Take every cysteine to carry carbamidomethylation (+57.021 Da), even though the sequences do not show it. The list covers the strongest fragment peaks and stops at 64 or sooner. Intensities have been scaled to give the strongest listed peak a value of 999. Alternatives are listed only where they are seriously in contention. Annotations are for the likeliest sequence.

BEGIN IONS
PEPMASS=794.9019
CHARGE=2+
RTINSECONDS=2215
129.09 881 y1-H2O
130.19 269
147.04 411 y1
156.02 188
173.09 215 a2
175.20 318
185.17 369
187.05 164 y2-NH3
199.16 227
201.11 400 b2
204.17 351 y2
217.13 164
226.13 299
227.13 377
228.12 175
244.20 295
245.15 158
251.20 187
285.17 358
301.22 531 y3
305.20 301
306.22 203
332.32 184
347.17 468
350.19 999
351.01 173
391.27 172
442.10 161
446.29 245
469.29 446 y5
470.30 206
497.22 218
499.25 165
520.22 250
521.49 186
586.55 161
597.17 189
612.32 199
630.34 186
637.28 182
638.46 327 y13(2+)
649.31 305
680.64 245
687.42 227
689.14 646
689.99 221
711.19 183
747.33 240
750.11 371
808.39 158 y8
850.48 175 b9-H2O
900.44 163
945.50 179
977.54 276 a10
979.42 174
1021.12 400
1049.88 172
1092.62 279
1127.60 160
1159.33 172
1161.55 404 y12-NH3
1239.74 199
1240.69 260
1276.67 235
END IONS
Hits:
1. EALPELAGSHDPAPGK (confident)
Mods: none
Chemical formula: C69H109N19O24
Theoretical neutral mass: 1587.7893 Da
Intensity explained: 27%
Protein: Winged helix DNA-binding domain-containing protein (MSMEG_3806, A0QYW0)
Protein's organism: Mycolicibacterium smegmatis
Precursor neutral mass: 1587.789 Da
Order not shown by the fragments: E1-A2, P4-G8, S9-D11, P12-A13

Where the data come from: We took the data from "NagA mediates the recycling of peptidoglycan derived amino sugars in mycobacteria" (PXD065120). Taxon: Mycolicibacterium smegmatis. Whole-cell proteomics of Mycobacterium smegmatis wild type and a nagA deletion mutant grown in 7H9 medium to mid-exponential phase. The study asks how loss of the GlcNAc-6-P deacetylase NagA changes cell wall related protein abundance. Experimental condition: material: whole cells; medium: Middlebrook 7H9; time: mid-exponential phase (OD600 0.8); genotype: wild type. The sample was digested using trypsin. Mass spectrometer used: Orbitrap Fusion. The fragment scans are low resolution (about ±0.5 m/z).